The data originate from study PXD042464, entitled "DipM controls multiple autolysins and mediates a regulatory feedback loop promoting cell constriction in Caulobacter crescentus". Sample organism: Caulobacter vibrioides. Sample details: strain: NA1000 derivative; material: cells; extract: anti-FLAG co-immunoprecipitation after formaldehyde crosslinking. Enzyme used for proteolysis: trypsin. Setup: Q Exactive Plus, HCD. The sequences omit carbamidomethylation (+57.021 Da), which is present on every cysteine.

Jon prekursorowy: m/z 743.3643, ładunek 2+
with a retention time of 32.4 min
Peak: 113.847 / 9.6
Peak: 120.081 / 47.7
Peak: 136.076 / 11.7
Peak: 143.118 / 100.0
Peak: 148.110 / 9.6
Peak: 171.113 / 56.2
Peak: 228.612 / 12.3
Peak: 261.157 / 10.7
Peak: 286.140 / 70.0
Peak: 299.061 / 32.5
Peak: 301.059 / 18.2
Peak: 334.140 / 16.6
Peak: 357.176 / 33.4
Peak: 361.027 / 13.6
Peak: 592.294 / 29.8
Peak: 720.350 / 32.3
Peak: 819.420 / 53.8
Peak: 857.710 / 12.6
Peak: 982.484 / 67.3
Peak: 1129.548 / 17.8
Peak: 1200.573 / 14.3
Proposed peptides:
1. AVDAFYVQTTEGGK (99%)
Modifications: none
Monoisotopic mass: 1484.7147 Da
Error: -0.5 ppm
Intensity explained: 82%
From protein: Bifunctional uridylyltransferase/uridylyl-removing enzyme (glnD, B8GWX0)
Taxon: Caulobacter vibrioides
Observed mass: 1484.714 Da
Order not shown by the fragments: A1-V2, T9-E11, G12-K14
Fragment assignments: 120.081 is immonium F; 136.076 is immonium Y; 143.118 is a2; 171.113 is b2; 261.157 is y3; 286.140 is b3; 334.140 is int(DAF); 357.176 is b4; 592.294 is y6; 720.350 is y7; 819.420 is y8; 982.484 is y9; 1129.548 is y10